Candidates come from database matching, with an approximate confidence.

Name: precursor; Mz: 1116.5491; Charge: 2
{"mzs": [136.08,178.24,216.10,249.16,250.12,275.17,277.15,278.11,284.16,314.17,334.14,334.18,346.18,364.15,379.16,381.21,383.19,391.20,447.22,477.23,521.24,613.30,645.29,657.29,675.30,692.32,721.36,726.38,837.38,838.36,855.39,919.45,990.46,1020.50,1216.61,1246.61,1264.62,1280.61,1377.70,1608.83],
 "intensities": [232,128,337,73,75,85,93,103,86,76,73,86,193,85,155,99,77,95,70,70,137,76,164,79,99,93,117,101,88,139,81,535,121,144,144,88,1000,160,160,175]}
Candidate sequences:
1) TNYE[+14.0157]GLYIPFTPTSIMDGAK, highly likely, 85%
2) something unlisted, less likely, 15%
Modifications: methylation on E4 | Molecular formula: C102H154N22O32S | Monoisotopic mass: 2231.0820 Da | Error: +0.7 ppm | Intensity explained: 76% | Cleavages seen: 10 of 19 | Residues the ladder does not order: T1-N2, E4-L6, P9-F10, P12-T13, S14-I15, M16-D17, G18-K20
Ions assigned: 275.17: y(3) | 521.24: y(5) | 721.36: y(7) | 919.45: y(9) | 1020.50: y(10) | 1264.62: y(12) | 1377.70: y(13) | 216.10: b(2) | 379.16: b(3) | 692.32: b(6) | 855.39: b(7) | 1246.61: y(12)-H2O | 675.30: b(6)-NH3 | 837.38: b(7)-H2O | 838.36: b(7)-NH3 | 249.16: internal LY-CO | 250.12: internal NY-CO | 277.15: internal LY | 278.11: internal NY | 314.17: internal E[+14.0157]GL | 334.18: internal GLY | 346.18: internal PFT | 364.15: internal YE[+14.0157]G | 447.22: internal FTPT | 477.23: internal YE[+14.0157]GL | 645.29: internal PTSIMD | 136.08: Y immonium

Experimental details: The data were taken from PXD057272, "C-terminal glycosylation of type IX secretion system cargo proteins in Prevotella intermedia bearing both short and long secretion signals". The sample under study is from Prevotella intermedia ATCC 25611 = DSM 20706. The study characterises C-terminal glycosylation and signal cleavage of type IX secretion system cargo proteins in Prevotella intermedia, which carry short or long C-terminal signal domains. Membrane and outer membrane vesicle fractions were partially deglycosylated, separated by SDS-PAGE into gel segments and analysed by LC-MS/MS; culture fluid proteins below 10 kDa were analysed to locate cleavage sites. Experimental condition: strain: ATCC 25611; medium: brain-heart infusion and tryptic soy broth with hemin, vitamin K and cysteine; time: 24 h growth. The proteins underwent trypsin digestion. Spectra were acquired on Orbitrap Fusion Lumos.